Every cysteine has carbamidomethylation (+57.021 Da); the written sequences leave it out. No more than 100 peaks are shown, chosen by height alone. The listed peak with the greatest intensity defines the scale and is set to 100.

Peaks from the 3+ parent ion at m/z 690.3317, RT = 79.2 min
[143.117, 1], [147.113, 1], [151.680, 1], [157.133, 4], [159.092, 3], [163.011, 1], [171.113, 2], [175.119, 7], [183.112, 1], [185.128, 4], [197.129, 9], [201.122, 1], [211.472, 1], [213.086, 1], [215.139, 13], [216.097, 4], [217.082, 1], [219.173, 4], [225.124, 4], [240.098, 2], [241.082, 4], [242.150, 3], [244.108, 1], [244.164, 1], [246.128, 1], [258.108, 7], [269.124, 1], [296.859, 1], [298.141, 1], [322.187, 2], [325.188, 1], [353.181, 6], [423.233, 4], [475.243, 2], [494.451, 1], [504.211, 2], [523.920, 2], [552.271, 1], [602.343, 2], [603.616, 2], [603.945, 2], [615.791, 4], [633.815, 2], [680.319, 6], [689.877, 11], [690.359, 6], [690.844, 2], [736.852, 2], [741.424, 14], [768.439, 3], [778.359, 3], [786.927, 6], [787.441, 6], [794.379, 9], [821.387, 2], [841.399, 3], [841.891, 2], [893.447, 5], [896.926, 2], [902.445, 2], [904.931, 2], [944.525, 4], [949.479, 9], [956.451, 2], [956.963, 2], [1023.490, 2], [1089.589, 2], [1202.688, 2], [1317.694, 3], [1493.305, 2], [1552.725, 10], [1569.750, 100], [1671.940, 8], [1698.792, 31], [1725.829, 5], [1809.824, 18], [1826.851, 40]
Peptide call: EIQEPLESVEVNQETFR with a sodium ion in place of a proton (+21.982 Da); the site is not settled, probability 90%
From protein: Nestin (NES, P48681)
Measured neutral mass: 2067.973 Da
Labelled peaks:
175.119: y1
322.187: y2
423.233: y3
552.271: y4
794.379: y6
893.447: y7
615.791: y10^2
736.852: y12^2
1569.750: y13
1698.792: y14
1826.851: y15
1552.725: y13-17
1809.824: y15-17
904.931: y15-18^2
225.124: b2-18
353.181: b3-18
215.139: a2
217.082: int ES
240.098: int QE-18
242.150: int IQ
258.108: int QE

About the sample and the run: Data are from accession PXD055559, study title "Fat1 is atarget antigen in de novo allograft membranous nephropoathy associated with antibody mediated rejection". Source organism: Homo sapiens. Experimental condition: material: kidney allograft glomeruli (laser-microdissected, FFPE). Proteins were subjected to digestion with trypsin. Tandem mass spectra were obtained on Q Exactive.